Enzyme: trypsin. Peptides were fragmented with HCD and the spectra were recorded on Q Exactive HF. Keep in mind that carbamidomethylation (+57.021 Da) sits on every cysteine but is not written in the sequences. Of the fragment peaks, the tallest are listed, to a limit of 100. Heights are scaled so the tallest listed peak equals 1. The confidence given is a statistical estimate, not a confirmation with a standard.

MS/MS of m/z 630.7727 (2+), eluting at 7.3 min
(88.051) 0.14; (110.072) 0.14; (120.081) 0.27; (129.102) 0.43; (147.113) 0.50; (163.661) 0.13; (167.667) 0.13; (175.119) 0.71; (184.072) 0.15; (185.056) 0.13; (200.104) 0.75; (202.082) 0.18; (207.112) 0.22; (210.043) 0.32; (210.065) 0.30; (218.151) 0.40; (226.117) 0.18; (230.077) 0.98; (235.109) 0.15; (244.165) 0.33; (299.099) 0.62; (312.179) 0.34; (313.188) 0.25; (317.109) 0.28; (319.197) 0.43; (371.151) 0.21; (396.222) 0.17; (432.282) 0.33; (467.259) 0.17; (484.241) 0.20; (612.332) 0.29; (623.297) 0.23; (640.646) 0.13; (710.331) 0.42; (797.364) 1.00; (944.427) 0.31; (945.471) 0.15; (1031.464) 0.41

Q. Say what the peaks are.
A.
mz,ion
175.119,y1
312.179,y2
623.297,y5
710.331,y6
797.364,y7
944.427,y8
1031.464,y9
230.077,b2
317.109,b3
299.099,b3-H2O
202.082,a2
207.112,internal SF-CO
235.109,internal SF
110.072,Imm-H
120.081,Imm-F

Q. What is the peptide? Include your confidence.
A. NDSFSSSSHHR
ID confidence: 99%
Other contenders: -